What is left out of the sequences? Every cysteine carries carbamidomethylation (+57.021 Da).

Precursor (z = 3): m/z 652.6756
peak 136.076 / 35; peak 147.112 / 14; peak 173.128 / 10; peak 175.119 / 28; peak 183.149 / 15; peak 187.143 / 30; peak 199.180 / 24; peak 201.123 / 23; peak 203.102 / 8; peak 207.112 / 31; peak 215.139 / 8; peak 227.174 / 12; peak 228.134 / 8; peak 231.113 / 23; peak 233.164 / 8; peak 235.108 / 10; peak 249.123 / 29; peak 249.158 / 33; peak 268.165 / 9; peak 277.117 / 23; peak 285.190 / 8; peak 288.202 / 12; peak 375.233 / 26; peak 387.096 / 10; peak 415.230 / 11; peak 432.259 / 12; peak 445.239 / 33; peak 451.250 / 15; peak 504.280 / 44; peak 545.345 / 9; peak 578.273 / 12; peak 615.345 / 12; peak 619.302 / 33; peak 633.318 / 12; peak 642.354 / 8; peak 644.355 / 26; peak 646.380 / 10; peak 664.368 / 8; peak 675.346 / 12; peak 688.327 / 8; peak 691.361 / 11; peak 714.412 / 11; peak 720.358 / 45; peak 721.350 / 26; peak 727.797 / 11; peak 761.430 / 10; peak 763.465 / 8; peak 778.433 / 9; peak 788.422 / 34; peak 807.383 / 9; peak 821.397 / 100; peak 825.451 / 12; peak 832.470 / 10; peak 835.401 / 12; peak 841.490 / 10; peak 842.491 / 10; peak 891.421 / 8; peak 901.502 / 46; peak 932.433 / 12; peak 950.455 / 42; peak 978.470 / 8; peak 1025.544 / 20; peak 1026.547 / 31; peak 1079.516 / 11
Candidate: (+43.01)-KLFIGGLSFETTDESLR
Assignment confidence: 99%
Next best: none
Modified residues: carbamylation on the N-terminus | Elemental formula: C87H138N22O29 | Theoretical neutral mass: 1955.0000 Da | Precursor error: +2.5 ppm | Explained intensity: 36% | Neutral mass: 1955.005 Da
Annotated peaks:
- 175.119: y1
- 228.134: int IGG
- 268.165: b2-17
- 285.190: b2
- 288.202: y2
- 375.233: y3
- 415.230: b3-17
- 432.259: b3
- 504.280: y4
- 545.345: b4
- 619.302: y5
- 642.354: b6-17
- 720.358: y6
- 821.397: y7
- 841.490: b8-18
- 842.491: b8-17
- 932.433: y8-18
- 950.455: y8
- 1079.516: y9-18

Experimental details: Organism(s): Homo sapiens. The protease used was trypsin. Fragmentation technique: HCD.